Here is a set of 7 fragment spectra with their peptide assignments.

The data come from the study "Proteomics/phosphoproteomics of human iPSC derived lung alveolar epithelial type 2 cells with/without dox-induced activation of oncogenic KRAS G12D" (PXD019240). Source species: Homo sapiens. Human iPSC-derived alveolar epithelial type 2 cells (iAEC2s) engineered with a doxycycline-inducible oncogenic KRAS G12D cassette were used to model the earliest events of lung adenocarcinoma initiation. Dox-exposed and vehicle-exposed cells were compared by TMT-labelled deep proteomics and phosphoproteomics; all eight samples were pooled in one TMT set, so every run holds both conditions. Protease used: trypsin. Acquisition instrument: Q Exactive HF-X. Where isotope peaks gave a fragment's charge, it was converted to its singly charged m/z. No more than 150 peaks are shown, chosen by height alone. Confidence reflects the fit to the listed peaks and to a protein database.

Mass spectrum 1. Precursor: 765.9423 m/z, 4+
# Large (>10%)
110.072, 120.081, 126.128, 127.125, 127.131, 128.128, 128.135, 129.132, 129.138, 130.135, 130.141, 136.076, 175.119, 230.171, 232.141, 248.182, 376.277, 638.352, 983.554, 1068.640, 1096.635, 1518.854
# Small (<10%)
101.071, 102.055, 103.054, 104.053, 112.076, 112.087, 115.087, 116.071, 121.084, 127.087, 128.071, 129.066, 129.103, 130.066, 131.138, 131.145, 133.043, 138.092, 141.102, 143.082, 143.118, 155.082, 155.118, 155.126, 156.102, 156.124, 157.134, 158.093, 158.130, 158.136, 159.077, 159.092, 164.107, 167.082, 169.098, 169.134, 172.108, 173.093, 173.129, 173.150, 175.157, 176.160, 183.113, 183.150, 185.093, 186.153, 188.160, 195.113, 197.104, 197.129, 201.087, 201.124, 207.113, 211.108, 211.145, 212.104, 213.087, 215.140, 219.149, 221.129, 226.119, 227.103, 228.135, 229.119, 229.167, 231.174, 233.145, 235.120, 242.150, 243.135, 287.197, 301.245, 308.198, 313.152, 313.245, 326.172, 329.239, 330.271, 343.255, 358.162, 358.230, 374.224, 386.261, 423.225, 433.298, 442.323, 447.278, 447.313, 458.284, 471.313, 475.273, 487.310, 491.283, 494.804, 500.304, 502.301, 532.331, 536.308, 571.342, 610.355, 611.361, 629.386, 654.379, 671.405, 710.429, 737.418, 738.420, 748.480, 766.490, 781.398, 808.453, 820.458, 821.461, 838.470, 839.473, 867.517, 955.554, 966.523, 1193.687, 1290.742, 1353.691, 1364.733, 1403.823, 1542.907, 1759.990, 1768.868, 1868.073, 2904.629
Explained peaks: 175.119 y1 +R, 195.113 y3^2+ +VD, 502.301 y4 +L, 494.804 y6^2+ +K(+229.16)E, 1542.907 y11, 1868.073 y14 +PLD, 329.239 b1 +(+229.16)-V, 458.284 b2 +E, 671.405 b4 +GR, 983.554 b8, 1096.635 b9 +L, 1193.687 b10 +P, 1290.742 b11 +P, 1403.823 b12 +L, 1518.854 b13 +D, 1759.990 b15 +LQ, 158.093 y1-17, 654.379 b4-17, 808.453 b6-17, 966.523 b8-17, 301.245 a1, 487.310 a3, 955.554 a8, 1068.640 a9, 101.071 imm. Q, 102.055 imm. E, 112.087 imm. R-17, 230.171 cleaved tag, 126.128 reporter ion, 127.125 reporter ion, 127.131 reporter ion, 128.128 reporter ion, 128.135 reporter ion, 129.132 reporter ion, 129.138 reporter ion, 130.135 reporter ion, 130.141 reporter ion, 131.138 reporter ion, 131.145 reporter ion, 231.174 cleaved tag iso1
Proposed sequence: (+229.16)-VEGRPGASLPPLDLQALEK(+229.16)ELVDR
Posterior probability: 0.90
Alternative assignments: -
Elemental formula: C130[13C]8H232N34[15N]2O41 | Precursor mass error: +0.5 ppm | Backbone bonds with an ion: 14 of 23

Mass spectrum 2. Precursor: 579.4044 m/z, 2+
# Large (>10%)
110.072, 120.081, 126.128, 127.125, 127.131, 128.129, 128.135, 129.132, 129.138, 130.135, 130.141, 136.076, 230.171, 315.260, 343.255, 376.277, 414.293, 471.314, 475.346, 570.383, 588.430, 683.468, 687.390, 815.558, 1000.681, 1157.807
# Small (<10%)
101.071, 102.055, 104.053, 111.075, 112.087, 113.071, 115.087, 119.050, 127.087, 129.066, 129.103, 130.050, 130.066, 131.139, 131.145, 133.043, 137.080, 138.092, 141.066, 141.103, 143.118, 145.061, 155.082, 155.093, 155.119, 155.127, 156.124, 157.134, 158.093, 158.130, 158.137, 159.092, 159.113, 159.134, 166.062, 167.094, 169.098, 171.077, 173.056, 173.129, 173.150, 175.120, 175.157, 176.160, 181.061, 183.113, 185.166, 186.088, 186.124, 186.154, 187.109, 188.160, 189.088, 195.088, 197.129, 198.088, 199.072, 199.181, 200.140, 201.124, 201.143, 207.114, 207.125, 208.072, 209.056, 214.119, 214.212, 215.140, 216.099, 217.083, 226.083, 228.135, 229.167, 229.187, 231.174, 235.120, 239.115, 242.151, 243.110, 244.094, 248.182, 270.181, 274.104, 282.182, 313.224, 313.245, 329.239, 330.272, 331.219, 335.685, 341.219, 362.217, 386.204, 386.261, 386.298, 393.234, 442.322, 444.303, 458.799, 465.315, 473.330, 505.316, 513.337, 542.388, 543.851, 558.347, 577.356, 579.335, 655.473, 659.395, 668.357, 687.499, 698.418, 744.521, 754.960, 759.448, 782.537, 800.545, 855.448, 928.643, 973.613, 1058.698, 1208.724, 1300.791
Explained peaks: 376.277 y1 +K(+229.16), 475.346 y2 +V, 588.430 y3 +L, 687.499 y4 +V, 744.521 y5 +G, 815.558 y6 +A, 343.255 b1 +(+229.16)-L, 414.293 b2 +A, 471.314 b3 +G, 570.383 b4 +V, 683.468 b5 +L, 782.537 b6 +V, 315.260 a1, 386.298 a2, 542.388 a4, 655.473 a5, 1157.807 precursor, 228.135 internal AGV, 270.181 internal GVL, 341.219 internal AGVL, 230.171 cleaved tag, 126.128 reporter ion, 127.125 reporter ion, 127.131 reporter ion, 128.129 reporter ion, 128.135 reporter ion, 129.132 reporter ion, 129.138 reporter ion, 130.135 reporter ion, 130.141 reporter ion, 131.139 reporter ion, 131.145 reporter ion, 231.174 cleaved tag iso1
Proposed sequence: (+229.16)-LAGVLVK(+229.16)
Posterior probability: 0.98
Alternative assignments: -
Elemental formula: C49[13C]8H102N10[15N]2O12 | Precursor mass error: -0.6 ppm | Backbone bonds with an ion: 6 of 6

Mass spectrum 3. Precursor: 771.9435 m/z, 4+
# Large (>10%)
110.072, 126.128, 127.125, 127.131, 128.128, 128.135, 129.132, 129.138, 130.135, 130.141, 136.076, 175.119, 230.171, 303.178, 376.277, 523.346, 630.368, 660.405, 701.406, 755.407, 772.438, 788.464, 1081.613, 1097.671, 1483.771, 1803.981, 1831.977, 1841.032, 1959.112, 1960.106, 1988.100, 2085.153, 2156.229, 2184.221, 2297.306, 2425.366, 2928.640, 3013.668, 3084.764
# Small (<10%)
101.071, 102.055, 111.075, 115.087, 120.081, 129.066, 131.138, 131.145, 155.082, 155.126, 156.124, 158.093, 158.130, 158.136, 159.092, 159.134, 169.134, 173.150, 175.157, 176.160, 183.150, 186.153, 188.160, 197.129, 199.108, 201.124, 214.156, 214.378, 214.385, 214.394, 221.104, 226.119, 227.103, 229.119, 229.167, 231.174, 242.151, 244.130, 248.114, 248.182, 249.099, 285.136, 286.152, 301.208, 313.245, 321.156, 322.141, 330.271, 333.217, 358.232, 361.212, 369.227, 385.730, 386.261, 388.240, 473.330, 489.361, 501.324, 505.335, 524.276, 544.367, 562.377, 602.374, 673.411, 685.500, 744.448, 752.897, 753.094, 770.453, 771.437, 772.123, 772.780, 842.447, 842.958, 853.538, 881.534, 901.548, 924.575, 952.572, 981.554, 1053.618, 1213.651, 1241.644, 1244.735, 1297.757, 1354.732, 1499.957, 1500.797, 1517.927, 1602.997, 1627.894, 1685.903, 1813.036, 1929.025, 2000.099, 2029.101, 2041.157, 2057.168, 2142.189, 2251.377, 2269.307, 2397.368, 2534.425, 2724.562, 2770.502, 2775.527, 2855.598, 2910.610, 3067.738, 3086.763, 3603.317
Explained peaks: 376.277 y1 +K(+229.16), 523.346 y2 +F, 660.405 y3 +H, 788.464 y4 +Q, 901.548 y5 +I, 1097.671 y7 +PV, 1244.735 y8 +F, 2724.562 y16, 361.212 b1 +(+229.16)-M, 524.276 b2 +Y, 881.534 b3 +K(+229.16), 952.572 b4 +A, 1081.613 b5 +E, 1241.644 b6 +C(+57.02), 1354.732 b7 +L, 1483.771 b8 +E, 1841.032 b9 +K(+229.16), 1988.100 b10 +F, 2085.153 b11 +P, 2184.221 b12 +V, 2297.306 b13 +I, 2425.366 b14 +Q, 505.335 y2-18, 770.453 y4-18, 333.217 a1, 853.538 a3, 924.575 a4, 1053.618 a5, 1213.651 a6, 1813.036 a9, 1960.106 a10, 2057.168 a11, 2156.229 a12, 2269.307 a13, 2397.368 a14, 3084.764 precursor, 169.134 internal PV-28, 197.129 internal PV, 214.156 internal IQ-28, 242.151 internal IQ, 285.136 internal HF, 101.071 imm. Q, 102.055 imm. E, 110.072 imm. H, 120.081 imm. F, 136.076 imm. Y, 230.171 cleaved tag, 126.128 reporter ion, 127.125 reporter ion, 127.131 reporter ion, 128.128 reporter ion, 128.135 reporter ion, 129.132 reporter ion, 129.138 reporter ion, 130.135 reporter ion, 130.141 reporter ion, 131.138 reporter ion, 131.145 reporter ion, 111.075 imm. H iso1, 231.174 cleaved tag iso1
Proposed sequence: (+229.16)-MYK(+229.16)AEC(+57.02)LEK(+229.16)FPVIQHFK(+229.16)
Posterior probability: 0.99
Alternative assignments: -
Elemental formula: C133[13C]16H234N28[15N]4O33S2 | Precursor mass error: -0.9 ppm | Backbone bonds with an ion: 16 of 16

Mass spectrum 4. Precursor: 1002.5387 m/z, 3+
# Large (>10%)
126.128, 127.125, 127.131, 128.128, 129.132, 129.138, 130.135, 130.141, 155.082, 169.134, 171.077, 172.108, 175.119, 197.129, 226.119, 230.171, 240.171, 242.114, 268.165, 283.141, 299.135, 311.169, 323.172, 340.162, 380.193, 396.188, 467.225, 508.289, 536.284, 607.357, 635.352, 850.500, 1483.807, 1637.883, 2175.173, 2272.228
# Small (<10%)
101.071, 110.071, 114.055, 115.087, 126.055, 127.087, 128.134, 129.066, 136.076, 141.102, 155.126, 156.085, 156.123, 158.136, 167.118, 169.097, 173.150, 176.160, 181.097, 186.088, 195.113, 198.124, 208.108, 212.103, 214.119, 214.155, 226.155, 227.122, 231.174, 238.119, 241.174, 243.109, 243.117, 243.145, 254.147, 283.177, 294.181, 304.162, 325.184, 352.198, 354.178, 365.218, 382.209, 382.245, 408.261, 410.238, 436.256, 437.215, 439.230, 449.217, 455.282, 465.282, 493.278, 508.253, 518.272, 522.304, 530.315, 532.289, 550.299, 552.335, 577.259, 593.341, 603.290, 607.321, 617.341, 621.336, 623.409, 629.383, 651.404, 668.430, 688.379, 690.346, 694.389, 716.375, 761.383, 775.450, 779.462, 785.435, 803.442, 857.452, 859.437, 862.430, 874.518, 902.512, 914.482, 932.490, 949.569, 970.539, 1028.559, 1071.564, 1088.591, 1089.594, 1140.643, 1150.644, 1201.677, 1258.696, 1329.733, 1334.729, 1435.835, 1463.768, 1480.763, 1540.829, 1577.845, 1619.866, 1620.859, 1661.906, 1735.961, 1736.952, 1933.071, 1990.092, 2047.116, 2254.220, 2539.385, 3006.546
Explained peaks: 175.119 y1 +R, 304.162 y2 +E, 577.259 y5 +SGE, 1088.591 y8 +PGK(+229.16), 1201.677 y9 +I, 1258.696 y10 +G, 1329.733 y11 +A, 1483.807 y13 +PG, 1540.829 y14 +G, 1637.883 y15 +P, 1736.952 y16 +V, 1933.071 y18 +PV, 1990.092 y19 +G, 2047.116 y20 +G, 2175.173 y22 +GA, 2272.228 y23 +P, 2539.385 y26 +PGL, 114.055 b1 +(+42.01)-A, 171.077 b2 +G, 242.114 b3 +A, 299.135 b4 +G, 396.188 b5 +P, 467.225 b6 +A, 1619.866 b20, 1071.564 y8-17, 536.284 y8-17^2+, 621.336 y10-17^2+, 1620.859 y15-17, 2254.220 y23-18, 449.217 b6-18, 603.290 b8-18, 716.375 b9-18, 214.119 a3, 439.230 a6, 101.071 internal GA-28, 127.087 internal GP-28, 129.066 internal GA, 141.102 internal PA-28, 155.082 internal GP, 169.097 internal PA, 169.134 internal PV-28, 186.088 internal GAG, 197.129 internal PV, 212.103 internal GGP, 226.119 internal AGP, 243.109 internal GAGG, 268.165 internal PGL, 283.141 internal GAGP, 323.172 internal GPAP, 340.162 internal PGAGG, 365.218 internal PGLP, 380.193 internal PGPGA, 436.256 internal PAPGL, 437.215 internal PGAGGP, 493.278 internal PGLPGA, 785.435 internal PGK(+229.16)SGE, 230.171 cleaved tag, 126.128 reporter ion, 127.125 reporter ion, 127.131 reporter ion, 128.128 reporter ion, 128.134 reporter ion, 129.132 reporter ion, 129.138 reporter ion, 130.135 reporter ion, 130.141 reporter ion, 156.085 internal GP iso1, 227.122 internal AGP iso1, 231.174 cleaved tag iso1, 243.117 b3 iso1, 1089.594 y8 iso1
Proposed sequence: (+42.01)-AGAGPAPGLPGAGGPVVPGPGAGIPGK(+229.16)SGEER
Posterior probability: 0.99
Alternative assignments: -
Elemental formula: C129[13C]4H214N37[15N]O41 | Precursor mass error: +0.3 ppm | Backbone bonds with an ion: 23 of 31

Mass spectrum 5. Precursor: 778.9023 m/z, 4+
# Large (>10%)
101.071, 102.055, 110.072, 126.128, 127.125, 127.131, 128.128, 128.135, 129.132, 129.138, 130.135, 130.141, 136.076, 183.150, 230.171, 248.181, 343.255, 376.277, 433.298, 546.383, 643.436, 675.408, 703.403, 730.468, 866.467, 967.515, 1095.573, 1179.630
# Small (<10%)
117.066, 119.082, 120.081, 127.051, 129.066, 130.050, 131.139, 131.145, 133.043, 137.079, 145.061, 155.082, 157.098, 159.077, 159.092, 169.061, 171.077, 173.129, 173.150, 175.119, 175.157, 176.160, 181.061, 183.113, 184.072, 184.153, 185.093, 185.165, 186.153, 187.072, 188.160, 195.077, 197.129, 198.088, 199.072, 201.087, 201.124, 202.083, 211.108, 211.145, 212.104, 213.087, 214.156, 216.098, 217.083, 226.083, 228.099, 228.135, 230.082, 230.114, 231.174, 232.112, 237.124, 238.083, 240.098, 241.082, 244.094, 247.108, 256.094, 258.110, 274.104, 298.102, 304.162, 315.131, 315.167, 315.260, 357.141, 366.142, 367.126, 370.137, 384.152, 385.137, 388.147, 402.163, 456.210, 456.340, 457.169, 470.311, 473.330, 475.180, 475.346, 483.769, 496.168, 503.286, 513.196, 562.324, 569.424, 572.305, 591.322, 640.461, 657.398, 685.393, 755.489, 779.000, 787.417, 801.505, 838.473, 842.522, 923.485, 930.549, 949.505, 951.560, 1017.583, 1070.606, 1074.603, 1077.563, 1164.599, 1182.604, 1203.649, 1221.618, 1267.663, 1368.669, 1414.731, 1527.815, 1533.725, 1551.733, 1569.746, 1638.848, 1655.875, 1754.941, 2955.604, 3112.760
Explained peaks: 376.277 y1 +K(+229.16), 433.298 y2 +G, 546.383 y3 +I, 643.436 y4 +P, 730.468 y5 +S, 801.505 y6 +A, 930.549 y7 +E, 1017.583 y8 +S, 1074.603 y9 +G, 1203.649 y10 +E, 343.255 b1 +(+229.16)-I, 503.286 b2 +C(+57.02), 703.403 b4 +SI, 866.467 b5 +Y, 967.515 b6 +T, 1095.573 b7 +Q, 1182.604 b8 +S, 1368.669 b10 +GE, 1569.746 b12 +NS, 572.305 b3-18, 685.393 b4-18, 949.505 b6-18, 1077.563 b7-18, 1164.599 b8-18, 1221.618 b9-18, 1551.733 b12-18, 315.260 a1, 562.324 a3, 675.408 a4, 838.473 a5, 117.066 internal SG-28, 127.051 internal SG-18, 145.061 internal SG, 157.098 internal SP-28, 159.077 internal AS, 169.061 internal GE-18, 173.129 internal SI-28, 183.113 internal SI-18, 183.150 internal PI-28, 184.072 internal NS-18, 185.093 internal SP, 187.072 internal GE, 198.088 internal QS-18, 199.072 internal SE-18, 201.087 internal EA, 201.124 internal SI, 202.083 internal NS, 211.145 internal PI, 212.104 internal TQ-18, 216.098 internal QS, 217.083 internal SE, 226.083 internal EN-18, 228.135 internal VQ, 230.114 internal TQ, 240.098 internal QE-18, 244.094 internal EN, 256.094 internal SGE-18, 258.110 internal QE, 274.104 internal SGE, 315.131 internal QEG, 315.167 internal NSL, 388.147 internal SGEN, 402.163 internal QSGE, 101.071 imm. Q, 102.055 imm. E, 133.043 imm. C(cam), 136.076 imm. Y, 230.171 cleaved tag, 126.128 reporter ion, 127.125 reporter ion, 127.131 reporter ion, 128.128 reporter ion, 128.135 reporter ion, 129.132 reporter ion, 129.138 reporter ion, 130.135 reporter ion, 130.141 reporter ion, 131.139 reporter ion, 131.145 reporter ion, 137.079 imm. Y iso1, 184.153 internal PI-28 iso1, 231.174 cleaved tag iso1
Proposed sequence: (+229.16)-IC(+57.02)SIYTQSGENSLVQEGSEASPIGK(+229.16)
Posterior probability: 0.99
Alternative assignments: -
Elemental formula: C127[13C]8H220N32[15N]2O47S | Precursor mass error: +0.0 ppm | Backbone bonds with an ion: 19 of 24

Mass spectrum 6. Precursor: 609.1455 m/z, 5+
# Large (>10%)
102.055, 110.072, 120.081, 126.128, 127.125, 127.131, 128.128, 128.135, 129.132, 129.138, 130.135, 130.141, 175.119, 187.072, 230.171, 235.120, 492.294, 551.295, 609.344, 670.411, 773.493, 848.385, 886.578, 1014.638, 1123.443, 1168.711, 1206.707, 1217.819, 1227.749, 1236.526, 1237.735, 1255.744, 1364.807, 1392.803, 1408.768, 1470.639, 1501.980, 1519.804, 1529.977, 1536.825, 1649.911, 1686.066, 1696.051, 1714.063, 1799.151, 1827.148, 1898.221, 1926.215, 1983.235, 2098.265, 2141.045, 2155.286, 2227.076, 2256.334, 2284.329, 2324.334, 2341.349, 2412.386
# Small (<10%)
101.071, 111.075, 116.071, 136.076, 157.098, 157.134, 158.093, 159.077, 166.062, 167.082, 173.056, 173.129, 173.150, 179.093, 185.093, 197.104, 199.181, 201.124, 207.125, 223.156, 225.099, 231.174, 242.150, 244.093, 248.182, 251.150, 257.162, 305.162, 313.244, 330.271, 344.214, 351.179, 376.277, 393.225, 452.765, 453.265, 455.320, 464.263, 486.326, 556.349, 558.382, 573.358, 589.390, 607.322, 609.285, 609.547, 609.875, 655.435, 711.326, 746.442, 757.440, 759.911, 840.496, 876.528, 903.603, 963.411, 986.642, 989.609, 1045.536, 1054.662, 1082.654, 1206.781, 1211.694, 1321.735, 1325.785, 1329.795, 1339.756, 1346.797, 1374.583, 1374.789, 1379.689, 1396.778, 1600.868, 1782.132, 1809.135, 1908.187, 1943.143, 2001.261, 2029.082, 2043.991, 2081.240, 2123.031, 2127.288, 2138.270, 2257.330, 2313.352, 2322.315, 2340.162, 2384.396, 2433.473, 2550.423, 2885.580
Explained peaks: 175.119 y1 +R, 492.294 y4 +AFV, 607.322 y5 +D, 1206.707 y8 +K(+229.16)EI, 1321.735 y9 +D, 1408.768 y10 +S, 1536.825 y11 +Q, 1649.911 y12 +I, 773.493 b3 +(+229.16)-GK(+229.16)E, 886.578 b4 +L, 1014.638 b5 +Q, 556.349 b6^2+ +P, 1168.711 b7 +G, 1255.744 b8 +S, 1392.803 b9 +H, 2322.315 b15, 2550.423 b17 +ID, 158.093 y1-17, 257.162 y2-17, 1519.804 y11-17, 759.911 y11-18^2+, 1237.735 b8-18, 1374.789 b9-18, 986.642 a5, 1227.749 a8, 1364.807 a9, 101.071 imm. Q, 102.055 imm. E, 110.072 imm. H, 120.081 imm. F, 230.171 cleaved tag, 126.128 reporter ion, 127.125 reporter ion, 127.131 reporter ion, 128.128 reporter ion, 128.135 reporter ion, 129.132 reporter ion, 129.138 reporter ion, 130.135 reporter ion, 130.141 reporter ion, 111.075 imm. H iso1, 231.174 cleaved tag iso1
Proposed sequence: (+229.16)-GK(+229.16)ELQPGSHIQSDK(+229.16)EIDAFVR
Posterior probability: 0.99
Alternative assignments: -
Elemental formula: C126[13C]12H224N33[15N]3O40 | Precursor mass error: -0.1 ppm | Backbone bonds with an ion: 15 of 20

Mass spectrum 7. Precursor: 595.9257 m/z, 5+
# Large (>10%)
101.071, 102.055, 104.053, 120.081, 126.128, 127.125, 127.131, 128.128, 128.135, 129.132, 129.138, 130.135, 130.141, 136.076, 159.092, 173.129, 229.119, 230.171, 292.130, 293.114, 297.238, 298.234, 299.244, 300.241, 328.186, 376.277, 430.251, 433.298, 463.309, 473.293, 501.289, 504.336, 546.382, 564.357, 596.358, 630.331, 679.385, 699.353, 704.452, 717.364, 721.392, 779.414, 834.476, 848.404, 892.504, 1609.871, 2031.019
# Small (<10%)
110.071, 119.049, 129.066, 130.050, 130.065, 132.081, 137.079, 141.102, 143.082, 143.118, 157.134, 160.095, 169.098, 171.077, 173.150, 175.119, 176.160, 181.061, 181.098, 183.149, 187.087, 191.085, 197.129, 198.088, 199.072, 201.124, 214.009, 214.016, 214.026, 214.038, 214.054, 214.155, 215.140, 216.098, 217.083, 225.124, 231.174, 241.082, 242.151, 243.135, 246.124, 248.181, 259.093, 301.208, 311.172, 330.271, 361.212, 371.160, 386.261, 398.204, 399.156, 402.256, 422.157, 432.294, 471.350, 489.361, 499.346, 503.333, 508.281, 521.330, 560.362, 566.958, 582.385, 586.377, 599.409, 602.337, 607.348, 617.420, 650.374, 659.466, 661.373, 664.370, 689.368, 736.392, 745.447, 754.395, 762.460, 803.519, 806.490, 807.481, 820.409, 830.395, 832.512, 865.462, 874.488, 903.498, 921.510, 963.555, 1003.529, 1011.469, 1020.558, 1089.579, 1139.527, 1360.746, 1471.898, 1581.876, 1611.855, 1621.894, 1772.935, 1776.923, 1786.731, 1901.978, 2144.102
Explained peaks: 376.277 y1 +K(+229.16), 433.298 y2 +G, 504.336 y3 +A, 617.420 y4 +L, 704.452 y5 +S, 832.512 y6 +Q, 301.208 b1 +(+229.16)-A, 430.251 b2 +E, 501.289 b3 +A, 630.331 b4 +E, 717.364 b5 +S, 848.404 b6 +M, 1011.469 b7 +Y, 1139.527 b8 +Q, 1609.871 b10 +IK(+229.16), 1772.935 b11 +Y, 1901.978 b12 +E, 2031.019 b13 +E, 2144.102 b14 +L, 599.409 y4-18, 699.353 b5-18, 830.395 b6-18, 402.256 a2, 602.337 a4, 689.368 a5, 820.409 a6, 1581.876 a10, 129.066 internal AG, 173.129 internal SL-28, 198.088 internal QS-18, 199.072 internal ES-18, 201.124 internal SL, 214.155 internal QI-28, 215.140 internal EL-28, 216.098 internal QS, 217.083 internal ES, 225.124 internal EL-18, 241.082 internal EE-18, 242.151 internal QI, 243.135 internal EL, 259.093 internal EE, 292.130 internal YQ, 293.114 internal YE, 422.157 internal YEE, 471.350 internal IK(+229.16), 521.330 internal K(+229.16)Y, 650.374 internal K(+229.16)YE, 779.414 internal K(+229.16)YEE, 101.071 imm. Q, 102.055 imm. E, 104.053 imm. M, 136.076 imm. Y, 230.171 cleaved tag, 126.128 reporter ion, 127.125 reporter ion, 127.131 reporter ion, 128.128 reporter ion, 128.135 reporter ion, 129.132 reporter ion, 129.138 reporter ion, 130.135 reporter ion, 130.141 reporter ion, 137.079 imm. Y iso1, 231.174 cleaved tag iso1
Proposed sequence: (+229.16)-AEAESMYQIK(+229.16)YEELQSLAGK(+229.16)
Posterior probability: 0.99
Alternative assignments: -
Elemental formula: C124[13C]12H218N27[15N]3O41S | Precursor mass error: -0.3 ppm | Backbone bonds with an ion: 18 of 19